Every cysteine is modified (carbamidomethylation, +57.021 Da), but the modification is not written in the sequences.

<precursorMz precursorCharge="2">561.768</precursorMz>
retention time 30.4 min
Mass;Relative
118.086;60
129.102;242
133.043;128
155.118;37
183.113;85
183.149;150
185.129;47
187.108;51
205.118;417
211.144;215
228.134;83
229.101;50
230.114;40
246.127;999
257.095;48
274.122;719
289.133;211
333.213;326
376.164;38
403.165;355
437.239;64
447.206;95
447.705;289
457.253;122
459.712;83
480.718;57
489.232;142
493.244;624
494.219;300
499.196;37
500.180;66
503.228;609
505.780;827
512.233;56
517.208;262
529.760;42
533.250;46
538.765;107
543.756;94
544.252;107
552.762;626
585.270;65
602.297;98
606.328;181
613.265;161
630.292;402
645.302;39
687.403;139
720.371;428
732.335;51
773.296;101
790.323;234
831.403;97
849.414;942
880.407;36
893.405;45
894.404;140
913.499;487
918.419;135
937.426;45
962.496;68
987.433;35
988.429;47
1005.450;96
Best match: CLENICKSV
Estimated confidence: 99%
Formula: C45H79N13O16S2 | Theoretical neutral mass: 1121.5209 Da
Annotated peaks:
118.086 y1
205.118 y2
333.213 y3
493.244 y4
606.328 y5
720.371 y6
849.414 y7
962.496 y8
274.122 b2
403.165 b3
517.208 b4
630.292 b5
790.323 b6
918.419 b7
459.712 b7(2+)
1005.450 b8
503.228 b8(2+)
187.108 y2-18
831.403 y7-18
499.196 b4-18
500.180 b4-17
613.265 b5-17
773.296 b6-17
987.433 b8-18
988.429 b8-17
494.219 b8-18(2+)
133.043 a1
246.127 a2
602.297 a5
552.762 prec-18(2+)
228.134 int. NI
289.133 int. CK
376.164 int. CKS

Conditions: Experimental condition: run type: standard. The fragmentation method was HCD. The sample consists of synthetic peptides.